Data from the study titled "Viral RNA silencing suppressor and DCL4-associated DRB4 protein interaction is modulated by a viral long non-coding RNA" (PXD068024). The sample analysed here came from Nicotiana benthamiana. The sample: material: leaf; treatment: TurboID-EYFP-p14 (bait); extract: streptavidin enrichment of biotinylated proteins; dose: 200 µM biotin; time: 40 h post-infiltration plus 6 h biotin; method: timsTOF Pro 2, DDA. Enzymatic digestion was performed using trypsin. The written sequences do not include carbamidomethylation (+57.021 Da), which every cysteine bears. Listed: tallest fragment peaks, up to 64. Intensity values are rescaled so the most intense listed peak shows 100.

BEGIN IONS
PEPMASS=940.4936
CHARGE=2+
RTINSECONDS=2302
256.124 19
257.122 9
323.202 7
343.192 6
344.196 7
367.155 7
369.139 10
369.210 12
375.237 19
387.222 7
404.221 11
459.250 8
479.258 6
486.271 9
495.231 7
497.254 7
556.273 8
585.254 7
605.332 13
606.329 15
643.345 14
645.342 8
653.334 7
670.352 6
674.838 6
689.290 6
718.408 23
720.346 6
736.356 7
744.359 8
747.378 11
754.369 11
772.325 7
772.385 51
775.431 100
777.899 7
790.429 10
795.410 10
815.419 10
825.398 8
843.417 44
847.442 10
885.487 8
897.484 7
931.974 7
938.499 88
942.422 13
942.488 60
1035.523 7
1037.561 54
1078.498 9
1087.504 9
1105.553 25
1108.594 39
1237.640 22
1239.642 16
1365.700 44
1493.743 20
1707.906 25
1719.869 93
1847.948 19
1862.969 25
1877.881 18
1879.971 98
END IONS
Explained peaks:
257.12  QQ internal
375.24  y3
486.27  y4-H2O
497.25  b5-H2O
605.33  y5
674.84  y12-NH3++
718.41  y6
747.38  y13++
754.37  b7-H2O
775.43  y7
795.41  y14-NH3++
825.40  b8-H2O
843.42  b8
931.97  p-NH3++
938.50  y8
942.49  b9
1037.56  y9
1087.50  b10-H2O
1105.55  b10
1108.59  y10
1237.64  y11
1365.70  y12
1493.74  y13
Sequence: AMALQQEAVYGLTEISR (0.90)
Mass error: +11.5 ppm; Matched intensity: 50%; Bonds covered: 10 of 16; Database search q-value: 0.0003; Source protein: Probable N-acetyl-gamma-glutamyl-phosphate reductase, chloroplastic (MC118, A7WPL0); Position in protein: 179-195; Measured neutral mass: 1878.973 Da; Order taken from the database: A1-L4, T13-E14, I15-R17